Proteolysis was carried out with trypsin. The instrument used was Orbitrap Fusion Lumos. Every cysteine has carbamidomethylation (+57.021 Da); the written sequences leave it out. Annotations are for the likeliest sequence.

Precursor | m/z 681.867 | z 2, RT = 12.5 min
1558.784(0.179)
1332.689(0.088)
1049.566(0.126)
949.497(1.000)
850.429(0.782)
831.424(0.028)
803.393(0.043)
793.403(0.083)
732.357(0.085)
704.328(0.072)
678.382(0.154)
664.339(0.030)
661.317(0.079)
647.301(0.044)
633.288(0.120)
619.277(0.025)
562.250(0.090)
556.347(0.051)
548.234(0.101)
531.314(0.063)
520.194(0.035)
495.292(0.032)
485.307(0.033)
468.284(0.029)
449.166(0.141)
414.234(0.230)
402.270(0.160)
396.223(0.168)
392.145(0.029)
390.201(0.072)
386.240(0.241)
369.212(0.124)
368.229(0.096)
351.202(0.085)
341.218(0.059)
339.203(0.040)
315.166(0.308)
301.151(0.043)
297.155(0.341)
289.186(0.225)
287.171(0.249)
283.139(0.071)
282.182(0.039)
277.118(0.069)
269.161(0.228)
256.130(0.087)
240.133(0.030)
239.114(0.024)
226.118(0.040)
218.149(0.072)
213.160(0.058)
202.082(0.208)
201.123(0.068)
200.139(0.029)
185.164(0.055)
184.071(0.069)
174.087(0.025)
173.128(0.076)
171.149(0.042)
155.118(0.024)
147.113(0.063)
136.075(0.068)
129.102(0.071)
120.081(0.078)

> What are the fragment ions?
immonium F (120.08), y1-18 (129.10), y1 (147.11), a3 (174.09), b3-18 (184.07), int LV-28 (185.16), y2-18 (200.14), y2-17 (201.12), b3 (202.08), int LV (213.16), y2 (218.15), int FE (277.12), a4 (287.17), y3 (289.19), b4-18 (297.16), b4 (315.17), a5 (386.24), int FEI (390.20), int DFE (392.15), b5-18 (396.22), y4 (402.27), b5 (414.23), int GDFE (449.17), b6-18 (495.29), y5 (531.31), y6 (678.38), y7 (793.40), y8 (850.43), y9 (949.50)

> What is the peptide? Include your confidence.
GGSLVVGDFEIAAK
Reliability: 0.99

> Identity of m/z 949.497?
m/z 949.497 is assigned as y9, that is, the last 9 residues (VGDFEIAAK), charge 1+.

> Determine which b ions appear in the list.
b3, b4 and b5.

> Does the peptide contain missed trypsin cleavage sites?
Zero.

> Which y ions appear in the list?
y1, y2, y3, y4, y5, y6, y7, y8 and y9.